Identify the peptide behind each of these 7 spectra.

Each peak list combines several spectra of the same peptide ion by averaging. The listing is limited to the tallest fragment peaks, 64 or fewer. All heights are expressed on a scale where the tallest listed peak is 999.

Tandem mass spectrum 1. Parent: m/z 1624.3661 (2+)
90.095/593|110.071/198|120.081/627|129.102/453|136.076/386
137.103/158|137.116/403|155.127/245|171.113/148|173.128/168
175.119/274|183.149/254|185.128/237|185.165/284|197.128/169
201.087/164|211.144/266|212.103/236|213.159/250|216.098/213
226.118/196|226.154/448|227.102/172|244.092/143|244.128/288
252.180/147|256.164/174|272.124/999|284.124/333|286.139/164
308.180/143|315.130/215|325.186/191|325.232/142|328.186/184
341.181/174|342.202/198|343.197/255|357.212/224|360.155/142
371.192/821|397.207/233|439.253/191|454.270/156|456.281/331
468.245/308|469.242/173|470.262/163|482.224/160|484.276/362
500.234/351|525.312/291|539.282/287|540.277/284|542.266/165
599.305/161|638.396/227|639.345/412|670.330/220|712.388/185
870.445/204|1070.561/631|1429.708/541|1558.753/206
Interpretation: VIN[+0.9840]GVVELPKDQAVLIEPFDTVTVQGFYR (0.90)
Modified residues: deamidation on N3 | Protein match: Protein YdgH (ydgH, P76177) | Protein's organism: Escherichia coli | Order not fixed by the main ion series: V1-I2, G4-V5, V6-E7, L8-I16, P18-D20, T21-V22, T23-V24, G26-Y28
Annotation:
90.095/593 ?|110.071/198 ?|120.081/627 immonium F|129.102/453 ?|136.076/386 immonium Y
137.103/158 ?|137.116/403 ?|155.127/245 ?|171.113/148 ?|173.128/168 ?
175.119/274 y1|183.149/254 ?|185.128/237 ?|185.165/284 a2|197.128/169 ?
201.087/164 ?|211.144/266 ?|212.103/236 ?|213.159/250 b2|216.098/213 ?
226.118/196 ?|226.154/448 ?|227.102/172 ?|244.092/143 ?|244.128/288 ?
252.180/147 ?|256.164/174 int(GVV)|272.124/999 int(N[+0.9840]GV)|284.124/333 ?|286.139/164 int(IN[+0.9840]G)
308.180/143 ?|315.130/215 int(DQA)|325.186/191 ?|325.232/142 ?|328.186/184 b3
341.181/174 int(PKD)|342.202/198 int(VEL)|343.197/255 ?|357.212/224 ?|360.155/142 int(PFD)
371.192/821 int(N[+0.9840]GVV)|397.207/233 ?|439.253/191 int(VELP)|454.270/156 int(LPKD)|456.281/331 a5
468.245/308 ?|469.242/173 int(PKDQ)|470.262/163 ?|482.224/160 ?|484.276/362 b5
500.234/351 ?|525.312/291 ?|539.282/287 ?|540.277/284 int(PKDQA)|542.266/165 y4
599.305/161 ?|638.396/227 ?|639.345/412 int(PKDQAV)|670.330/220 y5|712.388/185 b7
870.445/204 y7|1070.561/631 y9|1429.708/541 y12|1558.753/206 y13

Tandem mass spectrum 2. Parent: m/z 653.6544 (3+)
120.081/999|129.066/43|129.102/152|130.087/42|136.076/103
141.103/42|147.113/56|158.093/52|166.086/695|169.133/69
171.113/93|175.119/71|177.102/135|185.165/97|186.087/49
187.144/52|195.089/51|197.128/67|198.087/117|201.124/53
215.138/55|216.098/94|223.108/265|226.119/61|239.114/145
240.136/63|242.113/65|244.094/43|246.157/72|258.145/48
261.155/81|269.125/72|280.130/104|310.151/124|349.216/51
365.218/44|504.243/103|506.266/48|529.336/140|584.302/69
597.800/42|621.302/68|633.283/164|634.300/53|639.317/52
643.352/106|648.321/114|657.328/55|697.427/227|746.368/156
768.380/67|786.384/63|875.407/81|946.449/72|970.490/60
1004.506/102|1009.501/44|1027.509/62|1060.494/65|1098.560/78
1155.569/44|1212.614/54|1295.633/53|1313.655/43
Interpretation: VLGGEQMAINAEIEEEAR (0.99)
Modified residues: none | Order not fixed by the main ion series: V1-Q6, M7-A8
Annotation:
120.081/999 ?|129.066/43 ?|129.102/152 ?|130.087/42 ?|136.076/103 ?
141.103/42 ?|147.113/56 ?|158.093/52 y1-NH3|166.086/695 ?|169.133/69 ?
171.113/93 ?|175.119/71 y1|177.102/135 ?|185.165/97 a2|186.087/49 ?
187.144/52 ?|195.089/51 ?|197.128/67 ?|198.087/117 ?|201.124/53 ?
215.138/55 ?|216.098/94 ?|223.108/265 ?|226.119/61 ?|239.114/145 ?
240.136/63 ?|242.113/65 ?|244.094/43 ?|246.157/72 y2|258.145/48 ?
261.155/81 ?|269.125/72 ?|280.130/104 ?|310.151/124 ?|349.216/51 ?
365.218/44 ?|504.243/103 y4|506.266/48 ?|529.336/140 ?|584.302/69 b6
597.800/42 ?|621.302/68 ?|633.283/164 y5|634.300/53 ?|639.317/52 ?
643.352/106 ?|648.321/114 ?|657.328/55 ?|697.427/227 ?|746.368/156 y6
768.380/67 b8-H2O|786.384/63 b8|875.407/81 y7|946.449/72 y8|970.490/60 ?
1004.506/102 ?|1009.501/44 ?|1027.509/62 ?|1060.494/65 y9|1098.560/78 ?
1155.569/44 y10-H2O|1212.614/54 ?|1295.633/53 ?|1313.655/43 ?

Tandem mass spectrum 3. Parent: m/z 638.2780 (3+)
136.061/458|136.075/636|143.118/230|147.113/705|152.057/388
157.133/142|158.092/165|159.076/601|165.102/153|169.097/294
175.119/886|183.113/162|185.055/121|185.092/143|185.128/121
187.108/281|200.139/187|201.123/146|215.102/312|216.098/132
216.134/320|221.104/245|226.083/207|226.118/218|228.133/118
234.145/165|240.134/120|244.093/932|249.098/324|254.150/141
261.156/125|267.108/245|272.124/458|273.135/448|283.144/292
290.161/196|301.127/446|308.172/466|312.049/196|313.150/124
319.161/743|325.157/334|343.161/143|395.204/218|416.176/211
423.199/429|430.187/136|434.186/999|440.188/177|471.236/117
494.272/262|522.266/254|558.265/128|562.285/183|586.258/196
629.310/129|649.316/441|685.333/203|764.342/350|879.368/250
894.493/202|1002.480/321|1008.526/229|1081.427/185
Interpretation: VDGLHYFSDN[+0.9840]DSKDGDK (0.99)
Modified residues: deamidation on N10 | Order not fixed by the main ion series: V1-D2, L4-H5, S8-D9, G15-D16
Annotation:
136.061/458 ?|136.075/636 immonium Y|143.118/230 ?|147.113/705 y1|152.057/388 ?
157.133/142 ?|158.092/165 ?|159.076/601 ?|165.102/153 ?|169.097/294 ?
175.119/886 ?|183.113/162 ?|185.055/121 ?|185.092/143 ?|185.128/121 ?
187.108/281 a2|200.139/187 ?|201.123/146 ?|215.102/312 b2|216.098/132 ?
216.134/320 ?|221.104/245 ?|226.083/207 ?|226.118/218 ?|228.133/118 ?
234.145/165 ?|240.134/120 ?|244.093/932 ?|249.098/324 ?|254.150/141 ?
261.156/125 ?|267.108/245 ?|272.124/458 b3|273.135/448 y5-NH3++|283.144/292 ?
290.161/196 ?|301.127/446 ?|308.172/466 int(GLH)|312.049/196 ?|313.150/124 ?
319.161/743 y3|325.157/334 y6++|343.161/143 ?|395.204/218 ?|416.176/211 y4-H2O
423.199/429 int(DGLH)|430.187/136 ?|434.186/999 y4|440.188/177 y8++|471.236/117 int(GLHY)
494.272/262 a5|522.266/254 b5|558.265/128 ?|562.285/183 y5|586.258/196 ?
629.310/129 ?|649.316/441 y6|685.333/203 b6|764.342/350 y7|879.368/250 y8
894.493/202 ?|1002.480/321 ?|1008.526/229 ?|1081.427/185 y10

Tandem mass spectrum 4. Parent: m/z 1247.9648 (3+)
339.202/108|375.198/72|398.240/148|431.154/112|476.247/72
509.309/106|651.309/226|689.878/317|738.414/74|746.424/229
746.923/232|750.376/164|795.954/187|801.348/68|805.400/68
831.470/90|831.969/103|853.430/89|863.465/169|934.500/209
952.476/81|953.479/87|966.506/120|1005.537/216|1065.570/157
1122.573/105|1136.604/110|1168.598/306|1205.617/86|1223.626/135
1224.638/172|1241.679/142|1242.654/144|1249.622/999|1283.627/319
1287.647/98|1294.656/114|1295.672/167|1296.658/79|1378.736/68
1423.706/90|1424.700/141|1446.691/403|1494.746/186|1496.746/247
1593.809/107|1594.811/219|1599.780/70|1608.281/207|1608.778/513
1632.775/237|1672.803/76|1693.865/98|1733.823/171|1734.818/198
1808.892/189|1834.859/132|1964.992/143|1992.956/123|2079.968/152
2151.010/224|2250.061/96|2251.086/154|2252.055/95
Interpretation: VALN[+0.9840]KPDVAGLYHLVASGTTTWYDYAALVFEEAR (0.99)
Modified residues: deamidation on N4 | Protein match: dTDP-4-dehydrorhamnose reductase (rfbD, P37760) | Protein's organism: Escherichia coli | Order not fixed by the main ion series: V1-K5, P6-Y12, H13-L14, G18-T19, F30-E31, E32-R34
Annotation:
339.202/108 ?|375.198/72 y3|398.240/148 ?|431.154/112 ?|476.247/72 ?
509.309/106 b5-H2O|651.309/226 y5|689.878/317 ?|738.414/74 ?|746.424/229 ?
746.923/232 b14++|750.376/164 y6|795.954/187 ?|801.348/68 ?|805.400/68 ?
831.470/90 ?|831.969/103 b16++|853.430/89 ?|863.465/169 y7|934.500/209 y8
952.476/81 ?|953.479/87 ?|966.506/120 ?|1005.537/216 y9|1065.570/157 ?
1122.573/105 ?|1136.604/110 ?|1168.598/306 y10|1205.617/86 ?|1223.626/135 ?
1224.638/172 ?|1241.679/142 ?|1242.654/144 b12|1249.622/999 ?|1283.627/319 y11
1287.647/98 b24++|1294.656/114 ?|1295.672/167 ?|1296.658/79 ?|1378.736/68 ?
1423.706/90 ?|1424.700/141 ?|1446.691/403 y12|1494.746/186 ?|1496.746/247 b28++
1593.809/107 ?|1594.811/219 ?|1599.780/70 y29-NH3++|1608.281/207 y29++|1608.778/513 y29++ iso1
1632.775/237 y13|1672.803/76 ?|1693.865/98 ?|1733.823/171 y14|1734.818/198 y14 iso1
1808.892/189 ?|1834.859/132 y15|1964.992/143 ?|1992.956/123 y17|2079.968/152 y18
2151.010/224 y19|2250.061/96 y20|2251.086/154 y20 iso1|2252.055/95 y20 iso2

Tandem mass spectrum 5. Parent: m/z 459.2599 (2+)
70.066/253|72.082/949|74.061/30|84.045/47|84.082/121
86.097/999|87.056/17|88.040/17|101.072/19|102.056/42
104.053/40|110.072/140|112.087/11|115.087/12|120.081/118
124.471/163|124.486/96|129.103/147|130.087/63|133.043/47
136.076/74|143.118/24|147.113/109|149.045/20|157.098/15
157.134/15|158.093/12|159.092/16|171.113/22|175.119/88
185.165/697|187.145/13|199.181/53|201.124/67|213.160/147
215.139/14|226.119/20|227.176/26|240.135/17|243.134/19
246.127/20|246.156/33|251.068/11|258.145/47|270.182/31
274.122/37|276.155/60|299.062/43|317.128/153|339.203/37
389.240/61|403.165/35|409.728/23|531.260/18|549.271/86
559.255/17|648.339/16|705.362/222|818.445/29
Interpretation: VLGVC[+57.0215]LEK (0.99)
Modified residues: carbamidomethylation on C5 | Protein match: Mating pair stabilization protein TraN (traN, P24082) | Protein's organism: Escherichia coli | Order not fixed by the main ion series: none
Annotation:
70.066/253 ?|72.082/949 immonium V|74.061/30 ?|84.045/47 immonium E-H2O|84.082/121 immonium K-NH3
86.097/999 immonium L/I|87.056/17 ?|88.040/17 ?|101.072/19 ?|102.056/42 immonium E
104.053/40 ?|110.072/140 ?|112.087/11 ?|115.087/12 ?|120.081/118 ?
124.471/163 ?|124.486/96 ?|129.103/147 y1-H2O|130.087/63 y1-NH3|133.043/47 immonium C(cam)
136.076/74 ?|143.118/24 int(LG-CO)|147.113/109 y1|149.045/20 ?|157.098/15 int(GV)
157.134/15 ?|158.093/12 ?|159.092/16 ?|171.113/22 int(LG)|175.119/88 ?
185.165/697 a2|187.145/13 ?|199.181/53 ?|201.124/67 ?|213.160/147 b2
215.139/14 int(LE-CO)|226.119/20 ?|227.176/26 ?|240.135/17 ?|243.134/19 int(LE)
246.127/20 int(C[+57.0215]L-CO)|246.156/33 ?|251.068/11 ?|258.145/47 y2-H2O|270.182/31 b3
274.122/37 int(C[+57.0215]L)|276.155/60 y2|299.062/43 ?|317.128/153 int(GVC[+57.0215])|339.203/37 ?
389.240/61 y3|403.165/35 int(C[+57.0215]LE)|409.728/23 y7++|531.260/18 y4-H2O|549.271/86 y4
559.255/17 ?|648.339/16 y5|705.362/222 y6|818.445/29 y7

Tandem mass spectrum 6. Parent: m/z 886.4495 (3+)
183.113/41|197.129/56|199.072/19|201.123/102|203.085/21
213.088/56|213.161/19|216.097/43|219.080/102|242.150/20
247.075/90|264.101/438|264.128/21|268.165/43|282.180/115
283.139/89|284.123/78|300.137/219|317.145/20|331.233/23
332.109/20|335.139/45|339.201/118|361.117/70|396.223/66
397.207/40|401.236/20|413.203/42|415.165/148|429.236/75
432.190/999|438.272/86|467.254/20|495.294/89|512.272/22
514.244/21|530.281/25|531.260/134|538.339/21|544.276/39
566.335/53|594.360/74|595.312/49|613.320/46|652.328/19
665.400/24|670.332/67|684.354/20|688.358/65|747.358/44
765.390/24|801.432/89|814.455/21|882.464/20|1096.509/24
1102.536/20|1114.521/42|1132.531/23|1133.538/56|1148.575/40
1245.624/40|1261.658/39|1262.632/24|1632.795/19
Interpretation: VTVETTGIDSEITSQAGPQLVVPAMN (0.90)
Modified residues: none | Protein match: Malate synthase G (glcB, P37330) | Protein's organism: Escherichia coli | Order not fixed by the main ion series: V1-T2, V3-E4, T6-G7, D9-E11, T13-A16, G17-V21, M25-N26
Annotation:
183.113/41 b2-H2O|197.129/56 int(VP)|199.072/19 ?|201.123/102 b2|203.085/21 int(AM)
213.088/56 ?|213.161/19 int(LV)|216.097/43 int(SQ)|219.080/102 ?|242.150/20 int(QL)
247.075/90 y2-NH3|264.101/438 y2|264.128/21 ?|268.165/43 int(VPA)|282.180/115 b3-H2O
283.139/89 int(GPQ)|284.123/78 ?|300.137/219 int(PAM)|317.145/20 int(TSQ)|331.233/23 ?
332.109/20 int(DSE)|335.139/45 y3|339.201/118 int(PQL)|361.117/70 ?|396.223/66 int(GPQL)
397.207/40 ?|401.236/20 a4|413.203/42 ?|415.165/148 y4-NH3|429.236/75 b4
432.190/999 y4|438.272/86 int(PQLV)|467.254/20 ?|495.294/89 ?|512.272/22 b5-H2O
514.244/21 ?|530.281/25 b5|531.260/134 y5|538.339/21 ?|544.276/39 ?
566.335/53 ?|594.360/74 ?|595.312/49 ?|613.320/46 b6-H2O|652.328/19 ?
665.400/24 ?|670.332/67 b7-H2O|684.354/20 ?|688.358/65 b7|747.358/44 ?
765.390/24 ?|801.432/89 b8|814.455/21 ?|882.464/20 ?|1096.509/24 ?
1102.536/20 ?|1114.521/42 b11-H2O|1132.531/23 b11|1133.538/56 ?|1148.575/40 ?
1245.624/40 b12|1261.658/39 ?|1262.632/24 ?|1632.795/19 b16

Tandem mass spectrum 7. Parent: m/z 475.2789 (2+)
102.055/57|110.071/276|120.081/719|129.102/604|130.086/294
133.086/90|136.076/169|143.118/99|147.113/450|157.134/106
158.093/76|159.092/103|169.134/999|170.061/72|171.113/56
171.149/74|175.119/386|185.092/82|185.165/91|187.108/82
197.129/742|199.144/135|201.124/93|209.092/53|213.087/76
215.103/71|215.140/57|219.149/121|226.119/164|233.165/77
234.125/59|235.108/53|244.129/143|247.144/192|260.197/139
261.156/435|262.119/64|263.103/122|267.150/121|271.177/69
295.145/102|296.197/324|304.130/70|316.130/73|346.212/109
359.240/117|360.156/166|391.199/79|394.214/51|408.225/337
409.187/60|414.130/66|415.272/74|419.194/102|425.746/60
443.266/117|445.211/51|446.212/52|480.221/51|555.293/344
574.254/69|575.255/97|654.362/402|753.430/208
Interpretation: VPVVFFNK (0.99)
Modified residues: none | Protein match: D-galactose/methyl-galactoside binding periplasmic protein MglB (mglB, P0AEE5) | Protein's organism: Escherichia coli | Order not fixed by the main ion series: none
Annotation:
102.055/57 ?|110.071/276 ?|120.081/719 immonium F|129.102/604 y1-H2O|130.086/294 y1-NH3
133.086/90 ?|136.076/169 ?|143.118/99 ?|147.113/450 y1|157.134/106 ?
158.093/76 ?|159.092/103 ?|169.134/999 a2|170.061/72 ?|171.113/56 ?
171.149/74 int(VV-CO)|175.119/386 ?|185.092/82 ?|185.165/91 ?|187.108/82 ?
197.129/742 b2|199.144/135 int(VV)|201.124/93 ?|209.092/53 ?|213.087/76 ?
215.103/71 ?|215.140/57 ?|219.149/121 int(VF-CO)|226.119/164 ?|233.165/77 ?
234.125/59 int(FN-CO)|235.108/53 ?|244.129/143 y2-NH3|247.144/192 int(VF)|260.197/139 ?
261.156/435 y2|262.119/64 int(FN)|263.103/122 ?|267.150/121 int(FF-CO)|271.177/69 ?
295.145/102 int(FF)|296.197/324 b3|304.130/70 ?|316.130/73 ?|346.212/109 int(VVF)
359.240/117 ?|360.156/166 ?|391.199/79 y3-NH3|394.214/51 int(VFF)|408.225/337 y3
409.187/60 int(FFN)|414.130/66 ?|415.272/74 ?|419.194/102 ?|425.746/60 y7++
443.266/117 int(PVVF)|445.211/51 ?|446.212/52 ?|480.221/51 ?|555.293/344 y4
574.254/69 ?|575.255/97 ?|654.362/402 y5|753.430/208 y6

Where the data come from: Derived from Escherichia coli. Fragmentation type: HCD.